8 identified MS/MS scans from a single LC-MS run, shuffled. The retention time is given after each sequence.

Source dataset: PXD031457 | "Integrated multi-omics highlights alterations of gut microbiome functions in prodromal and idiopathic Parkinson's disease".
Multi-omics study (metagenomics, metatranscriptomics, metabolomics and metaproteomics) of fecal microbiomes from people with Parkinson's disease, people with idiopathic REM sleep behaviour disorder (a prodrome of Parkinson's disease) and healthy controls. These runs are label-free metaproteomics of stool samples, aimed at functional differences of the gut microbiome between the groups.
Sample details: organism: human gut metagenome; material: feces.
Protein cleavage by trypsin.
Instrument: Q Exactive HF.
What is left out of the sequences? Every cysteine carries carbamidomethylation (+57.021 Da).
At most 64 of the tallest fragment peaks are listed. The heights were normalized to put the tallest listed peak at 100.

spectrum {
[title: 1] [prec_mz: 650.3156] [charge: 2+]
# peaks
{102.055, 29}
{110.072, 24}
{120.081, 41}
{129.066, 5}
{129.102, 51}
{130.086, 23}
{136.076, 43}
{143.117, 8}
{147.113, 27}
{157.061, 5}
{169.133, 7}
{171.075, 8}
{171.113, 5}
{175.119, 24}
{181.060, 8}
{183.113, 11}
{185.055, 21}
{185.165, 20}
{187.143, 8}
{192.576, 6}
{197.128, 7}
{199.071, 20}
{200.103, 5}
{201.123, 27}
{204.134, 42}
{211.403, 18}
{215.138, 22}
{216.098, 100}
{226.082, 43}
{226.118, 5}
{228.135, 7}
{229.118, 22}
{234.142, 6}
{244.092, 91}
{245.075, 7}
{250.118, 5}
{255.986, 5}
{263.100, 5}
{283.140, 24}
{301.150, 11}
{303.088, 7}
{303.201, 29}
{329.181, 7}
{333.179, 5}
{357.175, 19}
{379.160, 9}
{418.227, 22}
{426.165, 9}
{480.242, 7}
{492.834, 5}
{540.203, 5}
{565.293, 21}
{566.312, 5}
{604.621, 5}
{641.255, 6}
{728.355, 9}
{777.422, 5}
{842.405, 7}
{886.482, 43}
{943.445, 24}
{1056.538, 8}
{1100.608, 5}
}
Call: NEITNYFDVGK (99%)
Assignments: 102.055 immonium E; 120.081 immonium F; 129.102 y(1)-H2O; 130.086 y(1)-NH3; 136.076 immonium Y; 147.113 y(1); 187.143 internal IT-CO; 197.128 internal IT-H2O; 204.134 y(2); 215.138 internal IT; 216.098 a(2); 226.082 b(2)-H2O; 244.092 b(2); 263.100 internal FD; 303.201 y(3); 329.181 a(3); 357.175 b(3); 379.160 internal TNY; 418.227 y(4); 426.165 internal YFD; 540.203 internal NYFD; 565.293 y(5); 728.355 y(6); 842.405 y(7); 943.445 y(8); 1056.538 y(9)
tR = 82.7 min

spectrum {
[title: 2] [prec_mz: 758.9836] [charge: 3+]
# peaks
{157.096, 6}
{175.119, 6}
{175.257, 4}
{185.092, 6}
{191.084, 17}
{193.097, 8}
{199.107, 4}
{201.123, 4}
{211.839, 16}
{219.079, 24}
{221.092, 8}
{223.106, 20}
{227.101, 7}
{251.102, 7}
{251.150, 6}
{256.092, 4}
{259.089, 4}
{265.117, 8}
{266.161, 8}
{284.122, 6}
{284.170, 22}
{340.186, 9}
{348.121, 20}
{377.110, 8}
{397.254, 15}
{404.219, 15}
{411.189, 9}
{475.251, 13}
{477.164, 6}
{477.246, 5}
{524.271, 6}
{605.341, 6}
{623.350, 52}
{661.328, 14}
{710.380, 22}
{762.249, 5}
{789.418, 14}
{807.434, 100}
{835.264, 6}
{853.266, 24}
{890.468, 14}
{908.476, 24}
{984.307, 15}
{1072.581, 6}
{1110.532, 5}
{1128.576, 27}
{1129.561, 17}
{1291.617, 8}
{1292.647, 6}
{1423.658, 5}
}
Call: M[Oxidation]AEESCEMYGYTPSPELHK (99%)
Assignments: 157.096 internal PS-CO; 185.092 internal PS; 191.084 a(2); 193.097 internal YG-CO; 199.107 internal TP; 219.079 b(2); 221.092 internal YG; 227.101 internal PE; 251.150 internal LH; 259.089 internal EE; 265.117 internal YT; 266.161 y(2)-H2O; 284.122 b(3)-CH4SO; 284.170 y(2); 340.186 internal PEL; 348.121 b(3); 377.110 internal ESC; 397.254 y(3); 404.219 y(7)^2; 411.189 internal PSPE; 477.164 b(4); 477.246 internal PELH; 524.271 internal PSPEL; 605.341 y(5)-H2O; 623.350 y(5); 661.328 internal PSPELH; 710.380 y(6); 789.418 y(7)-H2O; 807.434 y(7); 835.264 b(7)-H2O; 853.266 b(7); 890.468 y(8)-H2O; 908.476 y(8); 984.307 b(8); 1128.576 y(10); 1291.617 y(11)
tR = 63.6 min

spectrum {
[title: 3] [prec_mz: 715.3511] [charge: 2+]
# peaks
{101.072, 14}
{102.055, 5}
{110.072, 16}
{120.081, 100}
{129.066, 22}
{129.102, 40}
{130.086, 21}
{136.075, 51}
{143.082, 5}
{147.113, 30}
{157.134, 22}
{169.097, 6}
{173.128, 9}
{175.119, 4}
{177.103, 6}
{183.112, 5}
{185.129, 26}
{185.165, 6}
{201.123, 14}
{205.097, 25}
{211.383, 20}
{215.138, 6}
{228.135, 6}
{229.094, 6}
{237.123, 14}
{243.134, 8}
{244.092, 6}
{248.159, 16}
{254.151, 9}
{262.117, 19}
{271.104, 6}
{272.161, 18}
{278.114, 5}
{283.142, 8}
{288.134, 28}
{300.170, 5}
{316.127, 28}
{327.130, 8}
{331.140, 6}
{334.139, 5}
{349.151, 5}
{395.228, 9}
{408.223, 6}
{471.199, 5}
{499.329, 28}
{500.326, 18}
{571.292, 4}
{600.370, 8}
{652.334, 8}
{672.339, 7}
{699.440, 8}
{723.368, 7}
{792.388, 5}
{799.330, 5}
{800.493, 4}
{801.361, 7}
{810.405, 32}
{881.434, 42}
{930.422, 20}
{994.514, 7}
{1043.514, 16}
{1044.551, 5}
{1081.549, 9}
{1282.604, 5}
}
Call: FGGSSLASAEQFTK (99%)
Assignments: 101.072 immonium Q; 102.055 immonium E; 120.081 immonium F; 129.102 y(1)-H2O; 130.086 y(1)-NH3; 147.113 y(1); 177.103 a(2); 205.097 b(2); 248.159 y(2); 254.151 internal SLA-H2O; 262.117 b(3); 272.161 internal SLA; 331.140 b(4)-H2O; 349.151 b(4); 395.228 y(3); 652.334 y(5); 723.368 y(6); 792.388 y(7)-H2O; 810.405 y(7); 881.434 y(8); 994.514 y(9); 1081.549 y(10); 1282.604 y(13)
tR = 70.7 min

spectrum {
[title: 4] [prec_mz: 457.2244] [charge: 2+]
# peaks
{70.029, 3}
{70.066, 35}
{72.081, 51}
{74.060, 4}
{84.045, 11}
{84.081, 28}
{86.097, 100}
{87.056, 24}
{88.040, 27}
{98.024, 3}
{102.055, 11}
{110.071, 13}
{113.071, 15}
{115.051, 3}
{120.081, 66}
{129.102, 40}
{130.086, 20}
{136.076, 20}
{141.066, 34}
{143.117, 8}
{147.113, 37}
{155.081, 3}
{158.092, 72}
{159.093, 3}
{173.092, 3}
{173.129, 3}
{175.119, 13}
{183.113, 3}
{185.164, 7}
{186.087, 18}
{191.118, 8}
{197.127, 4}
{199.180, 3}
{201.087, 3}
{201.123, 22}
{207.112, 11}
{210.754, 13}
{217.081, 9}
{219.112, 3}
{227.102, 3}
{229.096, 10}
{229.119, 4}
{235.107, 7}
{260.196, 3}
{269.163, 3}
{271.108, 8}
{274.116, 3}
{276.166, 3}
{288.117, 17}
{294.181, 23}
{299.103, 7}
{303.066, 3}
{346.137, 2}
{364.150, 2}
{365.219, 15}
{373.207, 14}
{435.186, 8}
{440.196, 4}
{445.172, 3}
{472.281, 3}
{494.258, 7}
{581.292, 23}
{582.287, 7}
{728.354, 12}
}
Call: NAFSEAFK (99%)
Assignments: 84.045 immonium E-H2O; 84.081 immonium K-NH3; 87.056 a(1); 102.055 immonium E; 120.081 immonium F; 129.102 y(1)-H2O; 130.086 y(1)-NH3; 147.113 y(1); 158.092 a(2); 186.087 b(2); 288.117 internal SEA; 294.181 y(2); 346.137 internal FSE-H2O; 364.150 internal FSE; 365.219 y(3); 435.186 internal AFSE; 494.258 y(4); 581.292 y(5); 728.354 y(6)
tR = 58.0 min

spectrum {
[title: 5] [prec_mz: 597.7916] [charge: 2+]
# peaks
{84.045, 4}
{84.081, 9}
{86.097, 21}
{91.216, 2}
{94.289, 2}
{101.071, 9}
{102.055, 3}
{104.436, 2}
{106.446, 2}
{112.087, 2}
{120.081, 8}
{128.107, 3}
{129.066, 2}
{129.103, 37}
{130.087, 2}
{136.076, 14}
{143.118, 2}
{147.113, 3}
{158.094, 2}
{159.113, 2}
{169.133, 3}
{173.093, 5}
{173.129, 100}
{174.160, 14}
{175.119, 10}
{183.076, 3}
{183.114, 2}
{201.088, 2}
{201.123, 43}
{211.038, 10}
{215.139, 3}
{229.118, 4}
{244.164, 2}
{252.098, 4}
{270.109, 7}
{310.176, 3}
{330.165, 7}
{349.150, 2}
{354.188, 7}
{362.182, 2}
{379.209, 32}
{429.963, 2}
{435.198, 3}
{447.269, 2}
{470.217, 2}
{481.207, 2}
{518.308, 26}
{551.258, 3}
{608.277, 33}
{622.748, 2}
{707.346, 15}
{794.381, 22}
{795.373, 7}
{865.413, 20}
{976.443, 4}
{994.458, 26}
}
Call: TVEASVGGDFGR (99%)
Assignments: 84.045 immonium E-H2O; 102.055 immonium E; 112.087 immonium R-NH3; 120.081 immonium F; 158.094 y(1)-NH3; 173.093 internal EA-CO; 173.129 a(2); 175.119 y(1); 183.076 internal EA-H2O; 183.114 b(2)-H2O; 201.088 internal EA; 201.123 b(2); 229.118 internal VE; 330.165 b(3); 362.182 y(3)-NH3; 379.209 y(3); 551.258 y(5); 608.277 y(6); 707.346 y(7); 794.381 y(8); 865.413 y(9); 976.443 y(10)-H2O; 994.458 y(10)
tR = 52.0 min

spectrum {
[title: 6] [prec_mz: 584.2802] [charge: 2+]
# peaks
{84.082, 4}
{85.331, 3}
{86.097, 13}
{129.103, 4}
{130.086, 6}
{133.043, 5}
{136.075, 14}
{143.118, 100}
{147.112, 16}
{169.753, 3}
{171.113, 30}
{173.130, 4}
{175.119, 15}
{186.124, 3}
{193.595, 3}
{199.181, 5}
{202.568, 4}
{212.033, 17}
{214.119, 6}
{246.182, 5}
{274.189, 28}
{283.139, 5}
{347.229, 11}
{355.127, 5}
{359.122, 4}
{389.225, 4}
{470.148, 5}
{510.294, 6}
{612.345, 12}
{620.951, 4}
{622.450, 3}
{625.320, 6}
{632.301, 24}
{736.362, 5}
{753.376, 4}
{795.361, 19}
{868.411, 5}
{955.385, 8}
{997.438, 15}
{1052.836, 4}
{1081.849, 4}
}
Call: AVEDQDYTVK (99%)
Assignments: 84.082 immonium K-NH3; 129.103 y(1)-H2O; 130.086 y(1)-NH3; 136.075 immonium Y; 143.118 a(2); 147.112 y(1); 171.113 b(2); 246.182 y(2); 347.229 y(3); 359.122 internal DQD; 510.294 y(4); 625.320 y(5); 736.362 y(6)-NH3; 753.376 y(6); 868.411 y(7); 997.438 y(8)
tR = 32.3 min

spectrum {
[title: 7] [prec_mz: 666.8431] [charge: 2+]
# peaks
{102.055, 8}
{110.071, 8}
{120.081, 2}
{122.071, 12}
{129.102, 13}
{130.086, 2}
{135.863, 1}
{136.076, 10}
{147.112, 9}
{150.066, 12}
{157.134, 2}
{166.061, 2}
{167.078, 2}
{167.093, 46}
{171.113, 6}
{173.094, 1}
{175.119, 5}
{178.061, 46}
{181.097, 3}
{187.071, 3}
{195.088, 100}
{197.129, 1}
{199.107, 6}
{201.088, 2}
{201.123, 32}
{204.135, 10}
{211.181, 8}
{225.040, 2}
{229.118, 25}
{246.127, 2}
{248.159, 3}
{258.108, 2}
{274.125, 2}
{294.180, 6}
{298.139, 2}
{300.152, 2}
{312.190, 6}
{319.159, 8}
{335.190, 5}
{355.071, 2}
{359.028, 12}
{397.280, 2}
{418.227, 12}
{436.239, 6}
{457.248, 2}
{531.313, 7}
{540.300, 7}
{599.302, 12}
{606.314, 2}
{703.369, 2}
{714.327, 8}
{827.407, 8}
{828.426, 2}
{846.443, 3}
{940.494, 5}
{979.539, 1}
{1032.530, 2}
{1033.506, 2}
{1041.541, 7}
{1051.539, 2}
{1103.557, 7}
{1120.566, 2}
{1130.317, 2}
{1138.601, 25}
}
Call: GHPTLIDYTSTK (99%)
Assignments: 110.071 immonium H; 129.102 y(1)-H2O; 130.086 y(1)-NH3; 136.076 immonium Y; 147.112 y(1); 167.093 a(2); 171.113 internal PT-CO; 181.097 internal PT-H2O; 195.088 b(2); 199.107 internal PT; 201.123 internal ID-CO; 229.118 internal ID; 248.159 y(2); 274.125 b(3)-H2O; 294.180 internal PTL-H2O; 312.190 internal PTL; 335.190 y(3); 418.227 y(4)-H2O; 436.239 y(4); 540.300 internal PTLID; 599.302 y(5); 714.327 y(6); 827.407 y(7); 940.494 y(8); 1041.541 y(9); 1138.601 y(10)
tR = 53.0 min

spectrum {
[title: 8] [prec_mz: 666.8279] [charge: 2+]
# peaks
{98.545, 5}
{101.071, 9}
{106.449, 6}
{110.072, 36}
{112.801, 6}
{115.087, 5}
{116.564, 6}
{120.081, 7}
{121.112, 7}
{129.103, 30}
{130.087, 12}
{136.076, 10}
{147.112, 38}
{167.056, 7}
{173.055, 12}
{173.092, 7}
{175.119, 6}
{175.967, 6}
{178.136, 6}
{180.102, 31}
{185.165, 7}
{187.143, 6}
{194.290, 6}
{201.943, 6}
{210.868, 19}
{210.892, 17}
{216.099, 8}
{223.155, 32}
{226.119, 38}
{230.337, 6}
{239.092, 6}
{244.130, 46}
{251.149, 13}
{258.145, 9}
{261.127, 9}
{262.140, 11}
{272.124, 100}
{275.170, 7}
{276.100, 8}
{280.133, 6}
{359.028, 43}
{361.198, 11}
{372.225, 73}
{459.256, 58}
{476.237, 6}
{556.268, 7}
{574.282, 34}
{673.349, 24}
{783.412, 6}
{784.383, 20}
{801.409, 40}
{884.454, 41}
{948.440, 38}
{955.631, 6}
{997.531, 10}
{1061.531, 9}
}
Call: DGVIM[Oxidation]QVDSPQK (99%)
Assignments: 101.071 immonium Q; 129.103 y(1)-H2O; 130.087 y(1)-NH3; 147.112 y(1); 173.055 b(2); 226.119 internal PQ; 244.130 a(3); 258.145 y(2)-NH3; 261.127 internal IM[Oxidation]; 272.124 b(3); 275.170 y(2); 276.100 internal M[Oxidation]Q; 372.225 y(3); 459.256 y(4); 556.268 y(5)-H2O; 574.282 y(5); 673.349 y(6); 784.383 y(7)-NH3; 801.409 y(7); 948.440 y(8); 997.531 y(9)-CH4SO; 1061.531 y(9)
tR = 42.3 min